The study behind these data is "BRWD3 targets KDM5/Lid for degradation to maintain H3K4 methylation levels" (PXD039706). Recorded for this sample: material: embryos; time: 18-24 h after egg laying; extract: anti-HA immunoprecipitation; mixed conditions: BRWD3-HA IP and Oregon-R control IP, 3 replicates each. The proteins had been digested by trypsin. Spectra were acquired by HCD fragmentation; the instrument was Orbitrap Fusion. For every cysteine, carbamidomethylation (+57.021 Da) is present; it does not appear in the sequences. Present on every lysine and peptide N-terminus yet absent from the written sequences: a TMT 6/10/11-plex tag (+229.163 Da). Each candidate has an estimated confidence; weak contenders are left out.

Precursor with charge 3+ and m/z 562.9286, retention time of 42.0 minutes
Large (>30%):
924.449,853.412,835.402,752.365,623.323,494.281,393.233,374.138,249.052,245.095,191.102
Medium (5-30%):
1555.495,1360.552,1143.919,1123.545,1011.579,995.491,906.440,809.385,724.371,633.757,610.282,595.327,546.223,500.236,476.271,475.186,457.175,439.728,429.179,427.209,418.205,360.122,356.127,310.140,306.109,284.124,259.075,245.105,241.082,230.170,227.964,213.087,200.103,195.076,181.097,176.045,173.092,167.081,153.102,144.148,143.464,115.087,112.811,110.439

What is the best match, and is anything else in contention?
{"YTEETAAQPM[Oxidation]ETA": "99%"}

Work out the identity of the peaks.
y2-H2O = 173.092; y2 = 191.102; AQ internal = 200.103; tag ion = 230.170; PM[Oxidation] internal = 245.095; PM[Oxidation]E-H2O internal = 356.127; PM[Oxidation]E internal = 374.138; b1 = 393.233; PM[Oxidation]ET internal = 475.186; b2-H2O = 476.271; b2 = 494.281; y5-CH4SO = 500.236; y5-H2O = 546.223; a3 = 595.327; b3 = 623.323; a4 = 724.371; b4 = 752.365; b5-H2O = 835.402; b5 = 853.412; b6-H2O = 906.440; b6 = 924.449; b7 = 995.491; b8 = 1123.545

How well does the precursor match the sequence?
Theoretical m/z = 562.9292, thus error = -1.0 ppm.